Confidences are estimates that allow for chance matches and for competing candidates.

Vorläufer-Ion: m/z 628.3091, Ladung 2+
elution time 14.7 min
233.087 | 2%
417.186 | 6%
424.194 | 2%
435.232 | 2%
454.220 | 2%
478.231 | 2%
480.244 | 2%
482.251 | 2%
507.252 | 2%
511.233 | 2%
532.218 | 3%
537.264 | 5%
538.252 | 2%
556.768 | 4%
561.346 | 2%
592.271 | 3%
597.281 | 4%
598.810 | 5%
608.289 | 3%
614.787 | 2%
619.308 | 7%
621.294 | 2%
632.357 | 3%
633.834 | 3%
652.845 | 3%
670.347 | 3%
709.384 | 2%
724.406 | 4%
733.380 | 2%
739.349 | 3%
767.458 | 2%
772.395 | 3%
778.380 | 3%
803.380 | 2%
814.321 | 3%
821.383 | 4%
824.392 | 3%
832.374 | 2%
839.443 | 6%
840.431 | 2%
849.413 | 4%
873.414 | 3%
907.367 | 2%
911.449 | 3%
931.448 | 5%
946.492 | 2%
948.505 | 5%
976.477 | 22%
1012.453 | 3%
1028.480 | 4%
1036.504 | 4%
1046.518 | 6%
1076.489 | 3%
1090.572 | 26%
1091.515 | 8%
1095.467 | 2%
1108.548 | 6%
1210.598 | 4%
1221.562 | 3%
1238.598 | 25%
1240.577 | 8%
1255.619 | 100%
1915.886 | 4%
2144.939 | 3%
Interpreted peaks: 417.186 [y3+], 532.218 [y4+], 561.346 [b4+], 724.406 [b5+], 839.443 [b6+], 976.477 [b7+], 1090.572 [b8+], 480.244 [b7-NH3++], 537.264 [b8-NH3++], 948.505 [a7+], 619.308 [precursor-H2O++], 1255.619 [precursor+]
Interpretation: RLYKYDHNF (prob. 99%)
Modifications: none
Calculated mass: 1254.6146 Da
Precursor error: -8.7 ppm
Bond coverage: 5 of 8
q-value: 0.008
Protein: Dipeptidyl peptidase 1 (CTSC, P53634)
Organism: Homo sapiens
Neutral mass: 1254.604 Da

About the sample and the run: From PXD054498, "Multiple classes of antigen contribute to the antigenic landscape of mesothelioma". Sample species: Homo sapiens. Experimental condition: material: pleural effusion cells; clinical group: epithelioid malignant pleural mesothelioma; extract: HLA class I peptides (W6/32 immunoprecipitation). Which protease was used? None; the peptides were measured undigested. Instrument = Bruker Daltonics timsTOF series.